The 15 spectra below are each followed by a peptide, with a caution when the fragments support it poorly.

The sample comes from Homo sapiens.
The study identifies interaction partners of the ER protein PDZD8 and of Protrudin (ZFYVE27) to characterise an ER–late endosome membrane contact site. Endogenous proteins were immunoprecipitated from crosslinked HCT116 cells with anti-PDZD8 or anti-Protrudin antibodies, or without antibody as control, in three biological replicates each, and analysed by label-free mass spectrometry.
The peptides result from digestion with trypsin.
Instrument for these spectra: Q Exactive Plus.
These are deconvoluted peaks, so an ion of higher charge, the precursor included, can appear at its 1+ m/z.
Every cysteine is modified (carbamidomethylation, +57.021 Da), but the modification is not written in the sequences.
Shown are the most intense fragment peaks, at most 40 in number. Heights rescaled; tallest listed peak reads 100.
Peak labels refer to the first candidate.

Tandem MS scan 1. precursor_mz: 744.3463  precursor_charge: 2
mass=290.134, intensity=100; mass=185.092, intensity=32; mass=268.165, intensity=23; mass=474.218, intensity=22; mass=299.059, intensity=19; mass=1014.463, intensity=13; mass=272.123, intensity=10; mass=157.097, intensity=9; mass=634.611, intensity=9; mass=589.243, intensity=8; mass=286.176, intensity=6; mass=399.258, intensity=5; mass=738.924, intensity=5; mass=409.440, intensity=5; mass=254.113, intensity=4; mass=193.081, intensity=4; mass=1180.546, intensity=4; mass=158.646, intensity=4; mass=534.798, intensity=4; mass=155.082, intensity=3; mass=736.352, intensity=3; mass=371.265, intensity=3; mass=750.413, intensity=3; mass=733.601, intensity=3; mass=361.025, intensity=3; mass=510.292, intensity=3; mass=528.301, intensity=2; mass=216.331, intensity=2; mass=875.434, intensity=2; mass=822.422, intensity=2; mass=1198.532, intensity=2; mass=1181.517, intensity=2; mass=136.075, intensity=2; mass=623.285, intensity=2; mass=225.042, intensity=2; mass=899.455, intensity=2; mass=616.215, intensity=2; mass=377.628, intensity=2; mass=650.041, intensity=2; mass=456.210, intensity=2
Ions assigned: 193.081 is y2; 290.134 is y3; 474.218 is y5; 589.243 is y6; 286.176 is b3; 399.258 is b4; 528.301 is b5; 899.455 is b8; 1014.463 is b9; 272.123 is y3-H2O; 456.210 is y5-H2O; 155.082 is b2-H2O; 268.165 is b3-H2O; 510.292 is b5-H2O; 1180.546 is b11-H2O; 1181.517 is b11-NH3; 371.265 is a4; 157.097 is int. PS-CO; 185.092 is int. PS
Suggested sequence: ATLLEDQQDPSPSS - 99%

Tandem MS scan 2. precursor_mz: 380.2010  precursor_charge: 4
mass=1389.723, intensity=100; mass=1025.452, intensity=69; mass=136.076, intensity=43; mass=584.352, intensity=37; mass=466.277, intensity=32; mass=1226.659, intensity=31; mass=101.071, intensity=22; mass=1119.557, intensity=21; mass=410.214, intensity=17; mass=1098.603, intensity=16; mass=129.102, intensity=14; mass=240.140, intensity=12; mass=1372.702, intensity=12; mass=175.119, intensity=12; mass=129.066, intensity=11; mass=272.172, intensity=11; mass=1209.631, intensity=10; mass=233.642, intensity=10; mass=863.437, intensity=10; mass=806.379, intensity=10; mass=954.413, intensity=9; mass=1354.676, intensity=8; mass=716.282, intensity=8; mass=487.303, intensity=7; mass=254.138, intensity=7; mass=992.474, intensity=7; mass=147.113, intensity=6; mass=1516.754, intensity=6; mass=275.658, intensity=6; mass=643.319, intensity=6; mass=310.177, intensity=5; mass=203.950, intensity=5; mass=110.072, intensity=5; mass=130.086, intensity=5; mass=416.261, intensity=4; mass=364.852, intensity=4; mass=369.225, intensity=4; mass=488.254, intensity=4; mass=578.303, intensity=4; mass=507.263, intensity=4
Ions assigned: 175.119 is y1; 416.261 is y3; 487.303 is y4; 584.352 is y5; 1098.603 is y9; 1226.659 is y10; 1389.723 is y11; 129.066 is b2; 1209.631 is y10-NH3; 1372.702 is y11-NH3; 101.071 is a2; 136.076 is Imm-Y
Suggested sequence: GAYQDRDKPAQIR - 99%

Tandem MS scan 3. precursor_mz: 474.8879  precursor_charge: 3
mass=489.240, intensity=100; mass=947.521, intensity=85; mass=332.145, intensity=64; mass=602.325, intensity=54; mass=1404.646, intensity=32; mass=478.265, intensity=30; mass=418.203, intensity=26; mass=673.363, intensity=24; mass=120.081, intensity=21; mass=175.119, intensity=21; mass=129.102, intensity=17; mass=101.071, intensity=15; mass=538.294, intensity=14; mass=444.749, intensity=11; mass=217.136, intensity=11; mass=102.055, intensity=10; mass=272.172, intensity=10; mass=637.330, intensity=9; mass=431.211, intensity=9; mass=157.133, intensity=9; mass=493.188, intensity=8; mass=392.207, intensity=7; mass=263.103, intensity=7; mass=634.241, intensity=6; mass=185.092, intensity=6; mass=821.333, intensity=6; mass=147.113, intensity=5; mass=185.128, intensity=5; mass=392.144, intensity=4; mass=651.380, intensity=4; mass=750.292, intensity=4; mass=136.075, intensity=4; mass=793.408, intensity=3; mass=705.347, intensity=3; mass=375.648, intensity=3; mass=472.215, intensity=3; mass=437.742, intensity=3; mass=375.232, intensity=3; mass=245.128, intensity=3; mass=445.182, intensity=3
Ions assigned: 175.119 is y1; 418.203 is y3; 489.240 is y4; 245.128 is y4^2; 602.325 is y5; 673.363 is y6; 263.103 is b2; 392.144 is b3; 493.188 is b4; 750.292 is b6; 821.333 is b7; 472.215 is y4-NH3; 392.207 is y7-H2O^2; 157.133 is int. AL-CO; 185.128 is int. AL; 101.071 is Imm-Q; 102.055 is Imm-E; 120.081 is Imm-F
Suggested sequence: FDETEQALANER - 99%

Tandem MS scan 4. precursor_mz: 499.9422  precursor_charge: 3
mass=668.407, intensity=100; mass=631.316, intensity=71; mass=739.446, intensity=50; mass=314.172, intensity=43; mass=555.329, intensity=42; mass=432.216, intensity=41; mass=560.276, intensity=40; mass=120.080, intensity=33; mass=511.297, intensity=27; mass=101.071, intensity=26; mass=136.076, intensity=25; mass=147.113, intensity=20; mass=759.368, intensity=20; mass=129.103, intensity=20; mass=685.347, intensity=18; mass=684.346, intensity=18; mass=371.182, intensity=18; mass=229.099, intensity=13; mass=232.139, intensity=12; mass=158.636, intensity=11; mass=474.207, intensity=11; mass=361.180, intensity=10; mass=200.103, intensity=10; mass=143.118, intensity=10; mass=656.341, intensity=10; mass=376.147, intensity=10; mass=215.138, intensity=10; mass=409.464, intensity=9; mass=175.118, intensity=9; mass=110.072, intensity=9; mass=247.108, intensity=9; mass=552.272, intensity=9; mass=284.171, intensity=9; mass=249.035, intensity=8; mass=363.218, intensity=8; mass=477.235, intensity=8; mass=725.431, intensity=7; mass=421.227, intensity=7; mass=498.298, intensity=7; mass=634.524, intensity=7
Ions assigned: 175.118 is y1; 232.139 is y2; 361.180 is y3; 432.216 is y4; 560.276 is y5; 631.316 is y6; 759.368 is y7; 498.298 is b4; 555.329 is b5; 668.407 is b6; 739.446 is b7; 371.182 is y7-H2O^2; 200.103 is int. AQ; 101.071 is Imm-Q
Suggested sequence: RLLDGLAQAQAEGR - 99%

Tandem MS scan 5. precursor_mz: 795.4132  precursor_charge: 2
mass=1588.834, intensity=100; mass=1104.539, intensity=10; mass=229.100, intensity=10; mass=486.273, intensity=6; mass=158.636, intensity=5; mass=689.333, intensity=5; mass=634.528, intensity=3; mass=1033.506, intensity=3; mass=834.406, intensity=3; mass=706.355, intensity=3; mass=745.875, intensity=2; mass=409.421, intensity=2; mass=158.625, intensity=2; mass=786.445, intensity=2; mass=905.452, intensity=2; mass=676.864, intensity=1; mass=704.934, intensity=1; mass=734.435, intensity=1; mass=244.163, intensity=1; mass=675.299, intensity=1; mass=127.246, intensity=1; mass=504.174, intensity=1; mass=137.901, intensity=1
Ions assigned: 1104.539 is y10; 689.333 is y12^2; 486.273 is b4
Suggested sequence: LVWSRSGSAGWLDR - 60%; none of these - 40%

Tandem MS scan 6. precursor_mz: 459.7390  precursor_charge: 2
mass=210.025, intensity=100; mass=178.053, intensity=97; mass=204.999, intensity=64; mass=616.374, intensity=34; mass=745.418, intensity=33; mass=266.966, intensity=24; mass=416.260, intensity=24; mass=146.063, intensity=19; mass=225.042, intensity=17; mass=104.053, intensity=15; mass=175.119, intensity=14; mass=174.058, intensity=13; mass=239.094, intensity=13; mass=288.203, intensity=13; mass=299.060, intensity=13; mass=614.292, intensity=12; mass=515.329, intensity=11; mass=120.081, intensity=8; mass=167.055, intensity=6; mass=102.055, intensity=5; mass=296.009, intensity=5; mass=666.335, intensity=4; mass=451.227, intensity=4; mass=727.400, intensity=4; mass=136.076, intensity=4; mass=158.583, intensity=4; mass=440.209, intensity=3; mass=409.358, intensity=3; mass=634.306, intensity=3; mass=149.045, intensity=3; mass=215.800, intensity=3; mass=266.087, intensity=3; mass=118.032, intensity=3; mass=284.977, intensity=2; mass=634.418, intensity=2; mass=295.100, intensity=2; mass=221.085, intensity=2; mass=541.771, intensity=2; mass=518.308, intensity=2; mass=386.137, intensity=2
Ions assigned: 175.119 is y1; 288.203 is y2; 416.260 is y3; 515.329 is y4; 616.374 is y5; 745.418 is y6; 174.058 is b1; 727.400 is y6-H2O; 386.137 is b3-H2O; 146.063 is a1; 451.227 is prec-NH3^2; 102.055 is Imm-E; 104.053 is Imm-M
Suggested sequence: (ac)-METVQLR - 99%

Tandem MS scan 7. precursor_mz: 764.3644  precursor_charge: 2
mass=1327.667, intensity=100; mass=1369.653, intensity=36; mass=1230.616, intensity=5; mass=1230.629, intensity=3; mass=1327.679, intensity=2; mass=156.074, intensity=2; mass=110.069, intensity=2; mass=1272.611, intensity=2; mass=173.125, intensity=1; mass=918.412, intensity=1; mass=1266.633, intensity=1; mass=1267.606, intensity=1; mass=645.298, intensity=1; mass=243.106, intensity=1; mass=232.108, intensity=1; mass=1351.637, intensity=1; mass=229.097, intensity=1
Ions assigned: 156.074 is y1; 243.106 is y2; 645.298 is y6; 918.412 is y8; 1272.611 is y12; 1369.653 is y13; 1351.637 is y13-H2O; 1267.606 is b13-H2O; 110.069 is Imm-H
Suggested sequence: ASPPSGLWSPAYASH - 90%

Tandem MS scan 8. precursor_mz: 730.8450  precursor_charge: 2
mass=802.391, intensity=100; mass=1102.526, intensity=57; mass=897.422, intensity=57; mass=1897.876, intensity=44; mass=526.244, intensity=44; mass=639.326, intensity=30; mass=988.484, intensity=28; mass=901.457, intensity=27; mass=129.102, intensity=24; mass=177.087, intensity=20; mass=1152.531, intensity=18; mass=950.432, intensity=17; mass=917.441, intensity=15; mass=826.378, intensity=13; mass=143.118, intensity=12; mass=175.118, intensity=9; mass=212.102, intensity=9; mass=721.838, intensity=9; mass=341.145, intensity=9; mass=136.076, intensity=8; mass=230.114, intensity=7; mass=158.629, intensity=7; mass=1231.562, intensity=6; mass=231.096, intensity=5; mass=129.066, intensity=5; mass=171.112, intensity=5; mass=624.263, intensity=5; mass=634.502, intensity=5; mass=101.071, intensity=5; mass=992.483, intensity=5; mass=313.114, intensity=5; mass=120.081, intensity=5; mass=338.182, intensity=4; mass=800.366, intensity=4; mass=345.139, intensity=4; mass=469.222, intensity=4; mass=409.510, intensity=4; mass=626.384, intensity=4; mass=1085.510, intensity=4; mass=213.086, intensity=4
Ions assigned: 175.118 is y1; 338.182 is y2; 469.222 is y3; 526.244 is y4; 639.326 is y5; 802.391 is y6; 901.457 is y7; 988.484 is y8; 1102.526 is y9; 1231.562 is y10; 129.066 is b2; 230.114 is b3; 1085.510 is y9-NH3; 212.102 is b3-H2O; 341.145 is b4-H2O; 917.441 is b9-H2O; 101.071 is a2; 721.838 is prec-H2O^2; 143.118 is int. LG-CO; 171.112 is int. LG; 213.086 is int. TE-H2O; 231.096 is int. TE; 345.139 is int. TEN; 136.076 is Imm-Y
Suggested sequence: GATENSVYLGMYR - 99%

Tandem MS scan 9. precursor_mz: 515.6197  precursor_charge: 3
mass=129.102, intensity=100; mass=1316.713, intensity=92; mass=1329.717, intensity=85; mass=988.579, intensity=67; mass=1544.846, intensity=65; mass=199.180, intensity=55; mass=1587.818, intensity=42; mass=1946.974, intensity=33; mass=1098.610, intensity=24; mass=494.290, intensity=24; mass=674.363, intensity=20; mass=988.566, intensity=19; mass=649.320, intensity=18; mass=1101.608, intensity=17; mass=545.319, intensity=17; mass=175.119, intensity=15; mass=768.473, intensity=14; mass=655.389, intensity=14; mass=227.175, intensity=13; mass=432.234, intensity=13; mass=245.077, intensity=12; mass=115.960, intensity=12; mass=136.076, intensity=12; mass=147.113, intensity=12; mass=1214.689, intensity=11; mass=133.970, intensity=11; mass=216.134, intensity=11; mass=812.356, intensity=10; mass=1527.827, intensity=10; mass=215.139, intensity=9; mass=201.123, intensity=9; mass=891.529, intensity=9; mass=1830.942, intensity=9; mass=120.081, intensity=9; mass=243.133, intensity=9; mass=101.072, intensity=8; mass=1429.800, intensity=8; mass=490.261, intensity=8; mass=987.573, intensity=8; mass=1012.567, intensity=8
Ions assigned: 175.119 is y1; 432.234 is y3; 545.319 is y4; 674.363 is y5; 1101.608 is y9; 1214.689 is y10; 1329.717 is y11; 216.134 is b2; 1544.846 is prec
Suggested sequence: SKDLLADKELWAR - 99%

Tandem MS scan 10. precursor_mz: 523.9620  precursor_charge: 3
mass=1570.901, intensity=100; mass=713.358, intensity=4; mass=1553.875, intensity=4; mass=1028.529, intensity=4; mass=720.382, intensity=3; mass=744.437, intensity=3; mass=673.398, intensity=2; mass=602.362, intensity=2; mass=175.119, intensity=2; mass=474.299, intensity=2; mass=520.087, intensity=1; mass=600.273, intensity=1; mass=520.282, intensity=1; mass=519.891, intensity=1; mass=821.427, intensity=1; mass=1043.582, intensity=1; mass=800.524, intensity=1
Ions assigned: 175.119 is y1; 474.299 is y4; 602.362 is y5; 673.398 is y6; 744.437 is y7; 600.273 is b5; 713.358 is b6
Suggested sequence: QREADLLAAQSLVR - 90%

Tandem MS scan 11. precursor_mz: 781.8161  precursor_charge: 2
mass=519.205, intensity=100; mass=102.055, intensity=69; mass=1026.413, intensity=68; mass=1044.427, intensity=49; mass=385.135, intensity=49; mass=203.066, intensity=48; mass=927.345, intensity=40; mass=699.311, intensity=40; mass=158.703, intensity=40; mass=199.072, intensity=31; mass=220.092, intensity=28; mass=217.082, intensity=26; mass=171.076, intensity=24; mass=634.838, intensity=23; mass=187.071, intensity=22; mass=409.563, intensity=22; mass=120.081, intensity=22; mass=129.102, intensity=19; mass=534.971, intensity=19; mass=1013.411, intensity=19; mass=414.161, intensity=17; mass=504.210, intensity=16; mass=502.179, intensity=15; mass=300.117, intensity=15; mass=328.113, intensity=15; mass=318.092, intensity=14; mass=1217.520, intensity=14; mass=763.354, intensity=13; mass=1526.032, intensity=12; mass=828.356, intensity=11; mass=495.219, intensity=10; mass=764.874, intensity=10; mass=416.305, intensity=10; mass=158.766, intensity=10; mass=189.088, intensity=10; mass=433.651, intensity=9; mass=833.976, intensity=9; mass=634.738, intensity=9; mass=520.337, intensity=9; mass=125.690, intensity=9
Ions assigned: 220.092 is y2; 519.205 is y5; 1013.411 is y9; 1217.520 is y11; 217.082 is b2; 1044.427 is b9; 203.066 is y2-NH3; 318.092 is y3-NH3; 502.179 is y5-NH3; 199.072 is b2-H2O; 328.113 is b3-H2O; 385.135 is b4-H2O; 927.345 is b8-H2O; 1026.413 is b9-H2O; 102.055 is a1; 189.088 is a2; 187.071 is int. EG; 300.117 is int. PSD; 414.161 is int. PSDN; 495.219 is int. EEHV; 120.081 is Imm-F
Suggested sequence: ESEGFEEHVPSDNS - 90%

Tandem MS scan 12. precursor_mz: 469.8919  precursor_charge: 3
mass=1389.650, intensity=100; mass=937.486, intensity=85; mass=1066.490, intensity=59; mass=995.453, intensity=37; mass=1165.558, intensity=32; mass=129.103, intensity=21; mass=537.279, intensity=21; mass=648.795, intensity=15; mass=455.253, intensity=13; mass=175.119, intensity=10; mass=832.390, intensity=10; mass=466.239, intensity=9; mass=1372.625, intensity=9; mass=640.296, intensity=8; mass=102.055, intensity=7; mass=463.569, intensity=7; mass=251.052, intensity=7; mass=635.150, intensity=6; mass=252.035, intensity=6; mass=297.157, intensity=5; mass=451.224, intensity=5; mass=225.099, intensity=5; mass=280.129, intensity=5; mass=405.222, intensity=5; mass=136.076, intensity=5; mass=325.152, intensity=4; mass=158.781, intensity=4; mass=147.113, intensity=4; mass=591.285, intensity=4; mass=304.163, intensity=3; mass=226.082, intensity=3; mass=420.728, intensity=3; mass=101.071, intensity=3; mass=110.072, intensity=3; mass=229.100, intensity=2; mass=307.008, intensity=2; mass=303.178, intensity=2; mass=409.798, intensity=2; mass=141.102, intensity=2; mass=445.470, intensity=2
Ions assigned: 175.119 is y1; 304.163 is y2; 832.390 is y6; 995.453 is y7; 1066.490 is y8; 1165.558 is y9; 225.099 is b2-H2O; 226.082 is b2-NH3; 325.152 is b3-NH3; 101.071 is a1; 102.055 is Imm-E; 136.076 is Imm-Y
Suggested sequence: QNVAYNREEER - 99%

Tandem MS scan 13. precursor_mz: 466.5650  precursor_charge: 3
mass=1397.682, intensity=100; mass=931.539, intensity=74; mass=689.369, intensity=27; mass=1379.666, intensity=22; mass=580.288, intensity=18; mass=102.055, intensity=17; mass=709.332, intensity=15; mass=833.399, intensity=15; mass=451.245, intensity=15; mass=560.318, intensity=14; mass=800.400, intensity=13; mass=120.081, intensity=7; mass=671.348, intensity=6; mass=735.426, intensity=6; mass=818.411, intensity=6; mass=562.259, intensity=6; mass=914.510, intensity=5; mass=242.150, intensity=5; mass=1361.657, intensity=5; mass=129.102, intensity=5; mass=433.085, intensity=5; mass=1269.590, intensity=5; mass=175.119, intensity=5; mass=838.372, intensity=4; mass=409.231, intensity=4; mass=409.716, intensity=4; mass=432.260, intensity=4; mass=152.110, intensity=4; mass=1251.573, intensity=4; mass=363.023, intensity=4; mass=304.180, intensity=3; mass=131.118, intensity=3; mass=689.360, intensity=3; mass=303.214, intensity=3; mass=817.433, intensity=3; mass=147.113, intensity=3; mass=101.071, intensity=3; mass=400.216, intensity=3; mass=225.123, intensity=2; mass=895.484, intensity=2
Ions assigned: 147.113 is y1; 303.214 is y2; 152.110 is y2^2; 432.260 is y3; 560.318 is y4; 689.360 is y5; 818.411 is y6; 304.180 is b2; 451.245 is b3; 580.288 is b4; 709.332 is b5; 838.372 is b6; 1251.573 is b9; 129.102 is y1-H2O; 671.348 is y5-H2O; 800.400 is y6-H2O; 1397.682 is prec; 101.071 is Imm-Q; 102.055 is Imm-E; 120.081 is Imm-F
Suggested sequence: RFFEEEQERK - 99%

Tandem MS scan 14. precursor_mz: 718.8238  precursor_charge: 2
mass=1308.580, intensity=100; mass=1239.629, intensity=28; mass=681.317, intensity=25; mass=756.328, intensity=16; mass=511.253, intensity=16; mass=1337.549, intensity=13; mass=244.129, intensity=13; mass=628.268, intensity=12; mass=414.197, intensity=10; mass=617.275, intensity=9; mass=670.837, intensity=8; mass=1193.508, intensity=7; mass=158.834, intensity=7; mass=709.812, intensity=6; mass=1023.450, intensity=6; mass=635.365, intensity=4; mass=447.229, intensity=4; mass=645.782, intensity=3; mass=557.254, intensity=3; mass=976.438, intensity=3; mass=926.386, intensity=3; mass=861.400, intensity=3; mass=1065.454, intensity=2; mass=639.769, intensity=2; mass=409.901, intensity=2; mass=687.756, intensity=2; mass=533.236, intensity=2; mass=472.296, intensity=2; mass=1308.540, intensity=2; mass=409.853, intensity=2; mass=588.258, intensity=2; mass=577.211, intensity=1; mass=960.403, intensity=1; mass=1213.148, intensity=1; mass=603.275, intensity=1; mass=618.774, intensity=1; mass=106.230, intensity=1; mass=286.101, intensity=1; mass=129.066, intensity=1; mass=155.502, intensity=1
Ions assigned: 756.328 is y6; 1308.580 is y11; 681.317 is b6; 645.782 is b11^2; 709.812 is prec-H2O^2
Suggested sequence: QRHGSDSEYTEK - 75%; none of these - 25%

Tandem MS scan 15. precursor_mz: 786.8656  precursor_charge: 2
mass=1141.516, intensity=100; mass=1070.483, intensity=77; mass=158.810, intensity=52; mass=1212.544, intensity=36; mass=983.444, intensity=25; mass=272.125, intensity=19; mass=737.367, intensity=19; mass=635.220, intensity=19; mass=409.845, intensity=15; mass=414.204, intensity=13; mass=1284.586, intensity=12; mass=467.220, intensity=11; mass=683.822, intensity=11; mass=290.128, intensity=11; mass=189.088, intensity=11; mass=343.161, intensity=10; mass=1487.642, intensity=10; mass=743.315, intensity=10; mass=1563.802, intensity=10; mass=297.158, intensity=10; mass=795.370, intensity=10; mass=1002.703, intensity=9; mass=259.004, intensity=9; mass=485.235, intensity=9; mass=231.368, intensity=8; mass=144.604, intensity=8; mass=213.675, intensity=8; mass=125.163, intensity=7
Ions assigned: 795.370 is y7; 983.444 is y9; 1070.483 is y10; 1141.516 is y11; 1212.544 is y12; 189.088 is b2; 683.822 is y14-H2O^2; 272.125 is b3-H2O; 343.161 is b4-H2O; 414.204 is b5-H2O; 485.235 is b6-H2O
Suggested sequence: TSTAAASSTSTTTEEK - 90%